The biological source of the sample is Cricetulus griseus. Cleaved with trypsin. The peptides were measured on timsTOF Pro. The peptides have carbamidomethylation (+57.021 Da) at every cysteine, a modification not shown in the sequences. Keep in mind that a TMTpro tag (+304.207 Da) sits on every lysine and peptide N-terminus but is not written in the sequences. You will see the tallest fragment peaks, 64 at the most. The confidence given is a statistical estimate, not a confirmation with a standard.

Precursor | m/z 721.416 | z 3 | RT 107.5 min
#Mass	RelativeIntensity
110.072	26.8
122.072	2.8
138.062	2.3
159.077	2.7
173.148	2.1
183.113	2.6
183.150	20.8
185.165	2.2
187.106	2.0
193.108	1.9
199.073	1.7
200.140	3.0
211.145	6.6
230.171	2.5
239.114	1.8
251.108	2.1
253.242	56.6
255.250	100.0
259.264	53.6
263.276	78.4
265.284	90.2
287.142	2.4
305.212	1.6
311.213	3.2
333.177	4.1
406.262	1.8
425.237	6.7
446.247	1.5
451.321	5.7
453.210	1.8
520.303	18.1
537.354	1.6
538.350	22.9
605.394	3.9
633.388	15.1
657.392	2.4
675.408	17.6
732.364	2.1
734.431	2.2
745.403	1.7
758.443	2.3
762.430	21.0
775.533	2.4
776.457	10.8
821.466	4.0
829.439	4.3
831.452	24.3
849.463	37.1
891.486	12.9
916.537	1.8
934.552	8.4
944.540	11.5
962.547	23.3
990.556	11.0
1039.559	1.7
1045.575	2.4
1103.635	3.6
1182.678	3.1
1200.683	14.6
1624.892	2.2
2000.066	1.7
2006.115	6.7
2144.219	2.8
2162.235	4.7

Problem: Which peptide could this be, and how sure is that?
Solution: TNLESLPLVDTHSK, secure

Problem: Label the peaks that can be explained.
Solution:
* 110.07 = immonium H
* 305.21 = tag ion
* 406.26 = b1
* 425.24 = internal PLVD
* 446.25 = y5++
* 451.32 = y1
* 453.21 = internal VDTH
* 520.30 = b2
* 538.35 = y2
* 605.39 = a3
* 633.39 = b3
* 657.39 = y9++
* 675.41 = y3
* 734.43 = a4
* 745.40 = b4-NH3
* 758.44 = y4-H2O
* 762.43 = b4
* 776.46 = y4
* 821.47 = a5
* 831.45 = b5-H2O
* 849.46 = b5
* 891.49 = y5
* 934.55 = a6
* 944.54 = b6-H2O
* 962.55 = b6
* 990.56 = y6
* 1103.64 = y7
* 1182.68 = y8-H2O
* 1200.68 = y8
* 1624.89 = b12
* 2162.24 = prec

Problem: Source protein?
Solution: Vimentin (VIM, P48670), residues 408 to 421.

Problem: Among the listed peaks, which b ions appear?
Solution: b1, b2, b3, b4, b5, b6 and b12.

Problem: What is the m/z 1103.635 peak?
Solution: m/z 1103.635 is identified as y7, representing the last 7 residues (LVDTHSK), charge 1+.

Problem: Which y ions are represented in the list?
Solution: y1, y2, y3, y4, y5, y6, y7, y8 and y9.